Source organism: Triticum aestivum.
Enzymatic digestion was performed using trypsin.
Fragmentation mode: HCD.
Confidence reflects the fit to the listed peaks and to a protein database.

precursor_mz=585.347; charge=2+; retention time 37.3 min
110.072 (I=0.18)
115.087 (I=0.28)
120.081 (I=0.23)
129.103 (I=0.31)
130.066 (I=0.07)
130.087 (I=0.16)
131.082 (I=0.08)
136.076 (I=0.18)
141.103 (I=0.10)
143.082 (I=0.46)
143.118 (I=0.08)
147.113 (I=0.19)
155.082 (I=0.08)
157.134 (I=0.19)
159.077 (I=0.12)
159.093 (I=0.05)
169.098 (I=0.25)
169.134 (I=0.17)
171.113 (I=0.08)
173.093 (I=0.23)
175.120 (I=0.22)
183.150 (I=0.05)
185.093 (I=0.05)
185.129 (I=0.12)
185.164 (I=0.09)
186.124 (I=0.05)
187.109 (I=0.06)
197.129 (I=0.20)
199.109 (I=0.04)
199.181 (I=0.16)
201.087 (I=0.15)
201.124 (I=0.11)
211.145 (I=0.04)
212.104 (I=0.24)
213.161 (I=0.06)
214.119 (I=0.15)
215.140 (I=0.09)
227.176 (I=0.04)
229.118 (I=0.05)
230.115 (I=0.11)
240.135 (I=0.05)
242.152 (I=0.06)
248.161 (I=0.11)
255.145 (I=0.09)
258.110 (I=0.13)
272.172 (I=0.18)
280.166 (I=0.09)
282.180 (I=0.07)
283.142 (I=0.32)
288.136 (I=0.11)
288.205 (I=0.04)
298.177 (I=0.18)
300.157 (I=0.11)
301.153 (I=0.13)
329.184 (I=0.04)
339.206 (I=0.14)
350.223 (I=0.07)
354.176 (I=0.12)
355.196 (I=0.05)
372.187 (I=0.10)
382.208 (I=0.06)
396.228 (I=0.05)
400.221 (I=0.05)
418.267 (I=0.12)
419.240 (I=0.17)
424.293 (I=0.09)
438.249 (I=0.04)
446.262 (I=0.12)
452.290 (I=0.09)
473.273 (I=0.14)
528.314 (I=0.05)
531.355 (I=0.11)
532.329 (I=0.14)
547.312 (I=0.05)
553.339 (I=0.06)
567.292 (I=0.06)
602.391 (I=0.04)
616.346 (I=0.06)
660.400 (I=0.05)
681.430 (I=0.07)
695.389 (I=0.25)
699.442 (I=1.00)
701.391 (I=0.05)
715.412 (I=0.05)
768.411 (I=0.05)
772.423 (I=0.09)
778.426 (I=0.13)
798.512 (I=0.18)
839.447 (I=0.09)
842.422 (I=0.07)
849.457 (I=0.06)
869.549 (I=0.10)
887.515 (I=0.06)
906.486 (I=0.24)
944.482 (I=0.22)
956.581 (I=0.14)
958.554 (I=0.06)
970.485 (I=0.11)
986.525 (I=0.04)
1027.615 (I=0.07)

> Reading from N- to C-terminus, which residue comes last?
The residue is lysine (K).

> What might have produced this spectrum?
#1 AAASAVPALGLTK, 0.99

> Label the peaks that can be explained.
a2 at 115.09 | y1-H2O at 129.10 | y1-NH3 at 130.09 | b2 at 143.08 | y1 at 147.11 | a3 at 186.12 | internal AAS-H2O at 212.10 | b3 at 214.12 | internal AAS at 230.12 | internal ALG at 242.15 | y2 at 248.16 | internal PAL at 282.18 | b4-H2O at 283.14 | b4 at 301.15 | internal ASAV at 329.18 | internal AVPA at 339.21 | y7^2+ at 350.22 | b5-H2O at 354.18 | internal SAVP at 355.20 | b5 at 372.19 | y4 at 418.27 | internal PALGL at 452.29 | y5 at 531.36 | internal PALGLT at 553.34 | y6 at 602.39 | y7-H2O at 681.43 | y7 at 699.44 | y8 at 798.51 | y9 at 869.55 | y10 at 956.58 | y11 at 1027.62